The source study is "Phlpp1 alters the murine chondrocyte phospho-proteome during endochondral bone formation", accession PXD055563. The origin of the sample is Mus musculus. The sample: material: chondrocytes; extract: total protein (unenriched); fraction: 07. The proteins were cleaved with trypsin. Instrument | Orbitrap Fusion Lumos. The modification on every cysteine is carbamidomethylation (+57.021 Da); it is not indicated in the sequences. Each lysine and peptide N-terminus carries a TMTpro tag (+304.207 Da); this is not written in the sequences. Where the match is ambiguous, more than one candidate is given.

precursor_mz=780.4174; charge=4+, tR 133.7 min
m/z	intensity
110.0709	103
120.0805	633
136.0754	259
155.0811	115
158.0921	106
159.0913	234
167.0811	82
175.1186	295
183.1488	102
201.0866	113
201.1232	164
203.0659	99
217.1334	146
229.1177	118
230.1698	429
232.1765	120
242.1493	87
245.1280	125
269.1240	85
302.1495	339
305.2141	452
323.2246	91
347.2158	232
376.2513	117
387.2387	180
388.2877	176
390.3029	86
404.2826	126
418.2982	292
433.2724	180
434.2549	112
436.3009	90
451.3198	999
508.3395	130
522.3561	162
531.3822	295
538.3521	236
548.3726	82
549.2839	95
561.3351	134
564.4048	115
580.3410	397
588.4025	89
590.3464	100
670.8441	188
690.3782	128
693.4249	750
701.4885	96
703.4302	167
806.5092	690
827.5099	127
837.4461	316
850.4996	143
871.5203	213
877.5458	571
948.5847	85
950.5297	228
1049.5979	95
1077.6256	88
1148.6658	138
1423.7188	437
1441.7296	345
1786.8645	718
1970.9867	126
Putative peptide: EDEDDKTVMDLAVVLFETATLR
Conf.: very high
Modifications: only the fixed ones | Elemental formula: C124[13C]14H226N28[15N]4O46S | Calculated monoisotopic mass: 3117.6401 Da | Matched intensity: 32% | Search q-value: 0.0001 | Protein: Endoplasmin (Hsp90b1, P08113) | Protein positions: 703-724 | Species: Mus musculus
What each peak is:
175.1186	y1
561.3351	y5
690.3782	y6
837.4461	y7
950.5297	y8
1049.5979	y9
1148.6658	y10
434.2549	b1
549.2839	b2
670.8441	b6^2
1441.7296	b7
1786.8645	b10
1970.9867	b12
158.0921	y1-NH3
1423.7188	b7-H2O
120.0805	F immonium
305.2141	whole tag